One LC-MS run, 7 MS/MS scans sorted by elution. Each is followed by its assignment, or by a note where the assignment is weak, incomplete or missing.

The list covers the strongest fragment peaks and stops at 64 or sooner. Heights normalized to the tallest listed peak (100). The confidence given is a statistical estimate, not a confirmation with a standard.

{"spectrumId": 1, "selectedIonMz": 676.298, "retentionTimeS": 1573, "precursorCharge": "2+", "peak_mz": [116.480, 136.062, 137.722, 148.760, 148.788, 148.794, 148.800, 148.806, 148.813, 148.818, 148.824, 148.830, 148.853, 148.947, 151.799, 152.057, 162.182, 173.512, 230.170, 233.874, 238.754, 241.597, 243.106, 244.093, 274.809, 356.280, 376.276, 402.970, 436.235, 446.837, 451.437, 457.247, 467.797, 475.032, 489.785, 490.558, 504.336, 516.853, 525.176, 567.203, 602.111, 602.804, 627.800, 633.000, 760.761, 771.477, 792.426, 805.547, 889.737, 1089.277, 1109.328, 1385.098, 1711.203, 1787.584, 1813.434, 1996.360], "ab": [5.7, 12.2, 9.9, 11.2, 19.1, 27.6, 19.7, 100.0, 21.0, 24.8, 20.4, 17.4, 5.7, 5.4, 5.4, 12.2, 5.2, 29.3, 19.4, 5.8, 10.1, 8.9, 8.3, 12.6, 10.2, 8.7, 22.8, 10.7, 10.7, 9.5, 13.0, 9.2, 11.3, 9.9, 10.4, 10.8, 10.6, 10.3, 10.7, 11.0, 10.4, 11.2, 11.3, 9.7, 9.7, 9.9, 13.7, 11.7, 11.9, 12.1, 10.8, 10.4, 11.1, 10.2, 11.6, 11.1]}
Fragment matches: -
ID: unassigned

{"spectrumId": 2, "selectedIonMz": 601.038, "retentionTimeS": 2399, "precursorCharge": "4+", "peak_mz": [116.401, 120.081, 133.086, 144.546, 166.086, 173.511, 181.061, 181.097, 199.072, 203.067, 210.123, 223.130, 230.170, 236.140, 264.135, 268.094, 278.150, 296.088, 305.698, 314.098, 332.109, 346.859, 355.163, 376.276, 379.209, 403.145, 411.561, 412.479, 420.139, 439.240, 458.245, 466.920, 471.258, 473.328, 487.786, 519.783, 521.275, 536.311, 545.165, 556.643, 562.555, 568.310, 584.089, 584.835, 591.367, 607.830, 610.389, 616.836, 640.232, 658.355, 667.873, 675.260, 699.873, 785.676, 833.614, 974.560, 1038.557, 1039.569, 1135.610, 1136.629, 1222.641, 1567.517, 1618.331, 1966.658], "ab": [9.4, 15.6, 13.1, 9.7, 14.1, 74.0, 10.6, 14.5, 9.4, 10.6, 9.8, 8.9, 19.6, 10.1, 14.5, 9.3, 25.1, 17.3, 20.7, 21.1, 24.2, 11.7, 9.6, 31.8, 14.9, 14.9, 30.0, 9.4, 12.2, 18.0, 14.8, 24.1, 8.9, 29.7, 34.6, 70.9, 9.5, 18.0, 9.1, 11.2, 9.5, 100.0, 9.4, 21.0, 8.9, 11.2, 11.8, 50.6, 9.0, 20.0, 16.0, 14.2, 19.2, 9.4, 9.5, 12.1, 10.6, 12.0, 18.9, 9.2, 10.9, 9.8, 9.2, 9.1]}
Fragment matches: y1 +K(+229.16) = 376.276, y3 +PH = 610.389, y3^2+ = 305.698, y6^2+ +PSM(+15.99) = 471.258, y7 +P = 1038.557, y7^2+ = 519.783, y7^3+ = 346.859, y8 +P = 1135.610, y8^2+ = 568.310, y9^2+ +P = 616.836, y9^3+ = 411.561, b3 +(+42.01)-SSD = 332.109, b4 +A = 403.145, b7 +SQG = 675.260, y7-64 = 974.560, y7-64^2+ = 487.786, y8-64^2+ = 536.311, y9-64^2+ = 584.835, y9-18^2+ = 607.830, y10-98^2+ = 658.355, b2-18 = 199.072, b3-18 = 314.098, SD internal = 203.067, intact tag = 230.170, y7 isotope = 1039.569
ID: (+42.01)-SSDASQGVITT(+79.97)PPPPSM(+15.99)PHK(+229.16) (prob. 0.95)
PTMs: acetylation on the N-terminus, phosphorylation on T11, oxidation on M17 and a TMT 6/10/11-plex tag on K20; Calculated monoisotopic mass: 2400.1235 Da; Bond coverage: 9 of 19; Taxon: Homo sapiens

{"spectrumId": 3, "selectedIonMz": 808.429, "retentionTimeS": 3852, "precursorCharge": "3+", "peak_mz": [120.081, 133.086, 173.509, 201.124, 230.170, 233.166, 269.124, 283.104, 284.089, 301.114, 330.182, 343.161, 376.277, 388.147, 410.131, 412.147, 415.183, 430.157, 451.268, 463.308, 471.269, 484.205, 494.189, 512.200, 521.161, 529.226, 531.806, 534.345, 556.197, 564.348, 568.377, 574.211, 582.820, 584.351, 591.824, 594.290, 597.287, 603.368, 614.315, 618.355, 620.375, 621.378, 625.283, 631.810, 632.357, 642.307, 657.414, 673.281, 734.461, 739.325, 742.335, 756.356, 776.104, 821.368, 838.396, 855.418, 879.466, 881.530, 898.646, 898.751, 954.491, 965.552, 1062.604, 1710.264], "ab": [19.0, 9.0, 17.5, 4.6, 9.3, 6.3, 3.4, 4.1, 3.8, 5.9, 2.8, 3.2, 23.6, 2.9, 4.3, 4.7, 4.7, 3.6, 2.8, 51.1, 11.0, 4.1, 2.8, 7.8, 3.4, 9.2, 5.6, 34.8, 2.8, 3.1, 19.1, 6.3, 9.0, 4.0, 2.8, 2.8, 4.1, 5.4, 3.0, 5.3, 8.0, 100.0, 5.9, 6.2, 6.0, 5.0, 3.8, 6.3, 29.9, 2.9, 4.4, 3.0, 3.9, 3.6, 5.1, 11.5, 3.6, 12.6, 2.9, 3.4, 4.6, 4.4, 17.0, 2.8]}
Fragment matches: y5 = 471.269, y6 +L = 584.351, y11 = 965.552, y12 +P = 1062.604, y12^2+ = 531.806, y21^2+ = 879.466, b11^2+ = 631.810, b3-98 = 568.377, b10-18^2+ = 594.290, b11-98^2+ = 582.820, b12-98^2+ = 632.357, b17-17^2+ = 855.418, intact tag = 230.170
ID: (+229.16)-RLS(+79.97)PPGGSGSGVPGGGPLLPAAGR (prob. 0.70); (+229.16)-RLSPPGGS(+79.97)GSGVPGGGPLLPAAGR (prob. 0.10); (+229.16)-RLSPPGGSGS(+79.97)GVPGGGPLLPAAGR (prob. 0.05)
These differ only in where the modification sits.
Taxon: Homo sapiens

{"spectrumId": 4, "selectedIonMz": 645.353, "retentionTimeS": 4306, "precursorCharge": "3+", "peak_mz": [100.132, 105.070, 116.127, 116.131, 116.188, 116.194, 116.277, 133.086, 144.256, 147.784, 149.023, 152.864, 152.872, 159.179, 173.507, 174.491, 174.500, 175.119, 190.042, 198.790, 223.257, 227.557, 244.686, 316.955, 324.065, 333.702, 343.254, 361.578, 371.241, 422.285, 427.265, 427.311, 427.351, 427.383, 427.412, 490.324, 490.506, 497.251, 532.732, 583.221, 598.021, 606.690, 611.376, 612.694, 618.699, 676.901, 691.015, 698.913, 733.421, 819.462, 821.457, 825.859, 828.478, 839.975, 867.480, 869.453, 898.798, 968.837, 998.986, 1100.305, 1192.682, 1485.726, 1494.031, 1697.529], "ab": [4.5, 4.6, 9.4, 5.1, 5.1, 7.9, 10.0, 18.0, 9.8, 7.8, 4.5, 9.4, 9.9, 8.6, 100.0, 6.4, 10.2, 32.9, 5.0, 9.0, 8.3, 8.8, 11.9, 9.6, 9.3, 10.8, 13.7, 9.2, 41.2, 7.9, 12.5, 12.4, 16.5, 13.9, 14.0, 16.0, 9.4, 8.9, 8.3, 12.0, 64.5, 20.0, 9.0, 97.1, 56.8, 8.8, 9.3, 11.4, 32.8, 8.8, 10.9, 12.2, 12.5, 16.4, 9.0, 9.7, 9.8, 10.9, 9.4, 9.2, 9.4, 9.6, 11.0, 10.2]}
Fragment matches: y1 +R = 175.119, y3 +PV = 371.241, y8^2+ = 497.251, b1 +(+229.16)-L = 343.254, b2 +F = 490.324, b6 = 828.478, b11^2+ = 698.913, b12-98^2+ = 733.421, prec-98^3+ = 612.694
ID: (+229.16)-LFPSPGLPTRTS(+79.97)PVR (prob. 0.95)
PTMs: a TMT 6/10/11-plex tag on the N-terminus and phosphorylation on S12; Calculated monoisotopic mass: 1933.0389 Da; Bond coverage: 7 of 14; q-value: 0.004; Taxon: Homo sapiens

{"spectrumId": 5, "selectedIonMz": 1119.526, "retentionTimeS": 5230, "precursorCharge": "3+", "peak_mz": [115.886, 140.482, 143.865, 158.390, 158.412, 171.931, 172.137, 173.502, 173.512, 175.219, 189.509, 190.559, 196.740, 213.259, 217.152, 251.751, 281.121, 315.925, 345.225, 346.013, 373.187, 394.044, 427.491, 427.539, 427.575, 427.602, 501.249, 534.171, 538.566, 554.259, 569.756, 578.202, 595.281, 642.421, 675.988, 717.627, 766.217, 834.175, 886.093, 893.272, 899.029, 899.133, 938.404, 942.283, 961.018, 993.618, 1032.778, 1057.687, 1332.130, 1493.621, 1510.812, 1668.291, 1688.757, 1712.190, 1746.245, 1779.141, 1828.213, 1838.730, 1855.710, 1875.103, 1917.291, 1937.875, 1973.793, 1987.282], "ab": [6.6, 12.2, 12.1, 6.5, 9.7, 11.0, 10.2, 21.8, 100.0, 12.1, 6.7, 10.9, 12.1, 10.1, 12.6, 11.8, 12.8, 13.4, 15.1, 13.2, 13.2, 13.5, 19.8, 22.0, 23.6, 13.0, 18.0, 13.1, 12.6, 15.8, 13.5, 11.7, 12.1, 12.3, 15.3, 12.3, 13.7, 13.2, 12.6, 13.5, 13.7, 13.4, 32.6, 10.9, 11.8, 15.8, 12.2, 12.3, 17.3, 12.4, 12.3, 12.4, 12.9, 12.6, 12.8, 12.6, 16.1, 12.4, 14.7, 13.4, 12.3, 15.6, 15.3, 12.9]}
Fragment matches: -
ID: none found

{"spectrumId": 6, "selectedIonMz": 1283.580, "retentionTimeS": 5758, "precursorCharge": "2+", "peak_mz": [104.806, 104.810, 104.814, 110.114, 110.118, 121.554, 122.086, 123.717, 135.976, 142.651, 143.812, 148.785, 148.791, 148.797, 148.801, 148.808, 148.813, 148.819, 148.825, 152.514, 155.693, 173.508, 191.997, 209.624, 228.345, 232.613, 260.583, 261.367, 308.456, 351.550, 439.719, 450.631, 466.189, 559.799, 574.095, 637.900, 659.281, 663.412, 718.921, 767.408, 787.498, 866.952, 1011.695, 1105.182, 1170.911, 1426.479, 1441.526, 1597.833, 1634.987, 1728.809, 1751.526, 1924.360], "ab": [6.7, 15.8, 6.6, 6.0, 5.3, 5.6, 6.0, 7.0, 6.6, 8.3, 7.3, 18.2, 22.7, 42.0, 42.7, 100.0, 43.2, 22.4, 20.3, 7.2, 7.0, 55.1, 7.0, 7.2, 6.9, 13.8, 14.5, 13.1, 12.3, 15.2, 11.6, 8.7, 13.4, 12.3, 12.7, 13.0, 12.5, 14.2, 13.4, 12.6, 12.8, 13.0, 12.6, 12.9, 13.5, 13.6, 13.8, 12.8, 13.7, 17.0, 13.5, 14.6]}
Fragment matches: -
ID: no peptide assigned

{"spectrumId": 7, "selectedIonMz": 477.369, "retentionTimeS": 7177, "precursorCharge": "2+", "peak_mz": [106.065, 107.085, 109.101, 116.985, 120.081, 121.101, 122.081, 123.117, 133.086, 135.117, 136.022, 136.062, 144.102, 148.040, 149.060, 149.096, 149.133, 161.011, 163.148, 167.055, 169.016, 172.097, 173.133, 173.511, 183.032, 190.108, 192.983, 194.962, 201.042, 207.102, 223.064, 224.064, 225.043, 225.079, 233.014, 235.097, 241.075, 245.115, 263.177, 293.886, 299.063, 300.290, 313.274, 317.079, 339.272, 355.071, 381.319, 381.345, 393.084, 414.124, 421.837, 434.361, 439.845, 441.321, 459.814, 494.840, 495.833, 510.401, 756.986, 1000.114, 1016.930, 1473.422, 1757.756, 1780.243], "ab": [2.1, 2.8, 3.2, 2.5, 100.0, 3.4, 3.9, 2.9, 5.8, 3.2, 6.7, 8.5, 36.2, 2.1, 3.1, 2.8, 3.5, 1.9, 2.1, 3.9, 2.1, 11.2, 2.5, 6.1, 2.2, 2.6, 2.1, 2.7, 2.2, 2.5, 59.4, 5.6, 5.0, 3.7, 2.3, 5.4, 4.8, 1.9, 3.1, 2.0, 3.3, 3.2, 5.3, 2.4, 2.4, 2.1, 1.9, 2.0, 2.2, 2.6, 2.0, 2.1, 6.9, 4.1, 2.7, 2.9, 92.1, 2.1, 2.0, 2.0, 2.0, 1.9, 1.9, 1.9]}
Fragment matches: -
ID: unidentified

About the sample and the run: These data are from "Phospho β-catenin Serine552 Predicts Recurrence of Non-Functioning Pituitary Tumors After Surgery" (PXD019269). This one is from Homo sapiens. The sample: material: pituitary tumour tissue; clinical group: non-functioning pituitary tumour; extract: TiO2 phosphopeptide enrichment; tmt channels: non-invasive/non-recurrent (126), invasive (127, 129), recurrent (130); fraction: bRPLC fraction 7. The protease here was trypsin. Spectra were acquired by HCD fragmentation; the instrument was LTQ Orbitrap.